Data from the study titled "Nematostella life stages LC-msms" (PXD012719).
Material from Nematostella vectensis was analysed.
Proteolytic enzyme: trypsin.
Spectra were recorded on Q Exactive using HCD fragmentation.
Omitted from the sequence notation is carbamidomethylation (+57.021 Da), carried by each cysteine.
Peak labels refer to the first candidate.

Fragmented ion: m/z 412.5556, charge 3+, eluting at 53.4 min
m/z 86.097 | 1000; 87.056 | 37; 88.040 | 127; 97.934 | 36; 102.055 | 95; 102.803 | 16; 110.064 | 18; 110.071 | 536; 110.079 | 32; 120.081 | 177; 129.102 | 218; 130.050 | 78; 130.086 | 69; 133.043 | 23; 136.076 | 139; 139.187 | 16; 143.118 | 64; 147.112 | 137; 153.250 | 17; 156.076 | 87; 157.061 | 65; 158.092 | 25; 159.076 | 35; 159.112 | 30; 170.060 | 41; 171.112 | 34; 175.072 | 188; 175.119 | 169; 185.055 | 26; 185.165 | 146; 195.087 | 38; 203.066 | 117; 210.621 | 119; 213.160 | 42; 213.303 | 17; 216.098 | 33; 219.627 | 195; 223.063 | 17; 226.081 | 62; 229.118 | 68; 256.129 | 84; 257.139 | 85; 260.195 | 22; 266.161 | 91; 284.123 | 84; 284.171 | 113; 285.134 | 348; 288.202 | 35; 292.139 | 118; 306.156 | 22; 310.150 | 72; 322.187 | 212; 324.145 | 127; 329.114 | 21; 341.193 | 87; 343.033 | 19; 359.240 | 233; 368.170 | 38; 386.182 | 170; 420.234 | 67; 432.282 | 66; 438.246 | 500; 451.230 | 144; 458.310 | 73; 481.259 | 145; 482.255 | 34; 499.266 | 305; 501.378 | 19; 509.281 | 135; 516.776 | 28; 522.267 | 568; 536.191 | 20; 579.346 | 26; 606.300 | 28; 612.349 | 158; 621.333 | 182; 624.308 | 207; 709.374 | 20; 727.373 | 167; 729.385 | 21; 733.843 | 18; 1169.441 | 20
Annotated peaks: 86.097 -> imm(L/I); 88.040 -> imm(D); 110.071 -> imm(H); 120.081 -> imm(F); 129.102 -> y1-H2O; 130.086 -> y1-NH3; 147.112 -> y1; 195.087 -> internal-GH; 219.627 -> y4 2+; 229.118 -> internal-LD; 257.139 -> a2; 266.161 -> y2-H2O; 284.123 -> internal-DAP; 284.171 -> y2; 285.134 -> b2; 292.139 -> internal-PGH; 341.193 -> y3; 368.170 -> b3-H2O; 386.182 -> b3; 420.234 -> y4-H2O; 438.246 -> y4; 481.259 -> b4-H2O; 499.266 -> b4; 509.281 -> y5; 606.300 -> y6-H2O; 612.349 -> b5; 624.308 -> y6; 727.373 -> b6
Interpretation: HFTLLDAPGHK (0.99)
Modified residues: none; Bonds covered: 9 of 10; Precursor neutral mass: 1234.645 Da